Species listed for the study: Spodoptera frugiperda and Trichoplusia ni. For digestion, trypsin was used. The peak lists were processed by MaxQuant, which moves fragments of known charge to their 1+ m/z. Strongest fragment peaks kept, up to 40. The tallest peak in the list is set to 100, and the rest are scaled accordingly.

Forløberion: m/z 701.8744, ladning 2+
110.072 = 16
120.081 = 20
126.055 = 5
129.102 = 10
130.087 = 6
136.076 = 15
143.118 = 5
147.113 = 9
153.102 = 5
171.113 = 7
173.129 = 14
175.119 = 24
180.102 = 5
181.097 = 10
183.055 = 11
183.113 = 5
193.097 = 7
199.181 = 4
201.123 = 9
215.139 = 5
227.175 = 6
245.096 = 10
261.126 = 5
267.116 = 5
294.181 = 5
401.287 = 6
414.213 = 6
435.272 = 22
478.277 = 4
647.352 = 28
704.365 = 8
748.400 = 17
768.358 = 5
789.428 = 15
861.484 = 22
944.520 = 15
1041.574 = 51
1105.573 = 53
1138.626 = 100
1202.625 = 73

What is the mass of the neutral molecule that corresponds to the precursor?
1401.734 Da, the result of (m/z minus 1.00728) times 2.

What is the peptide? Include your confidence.
* VTPPM(+15.99)LTPDFLR [fairly confident, 95%]

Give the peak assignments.
immonium F = 120.081; a2 = 173.129; y1 = 175.119; b2-H2O = 183.113; b2 = 201.123; internal LT = 215.139; internal PM(+15.99) = 245.096; internal M(+15.99)L = 261.126; y3 = 435.272; y5 = 647.352; y6 = 748.400; y7 = 861.484; y8-CH4SO = 944.520; y9-CH4SO = 1041.574; y9 = 1105.573; y10-CH4SO = 1138.626; y10 = 1202.625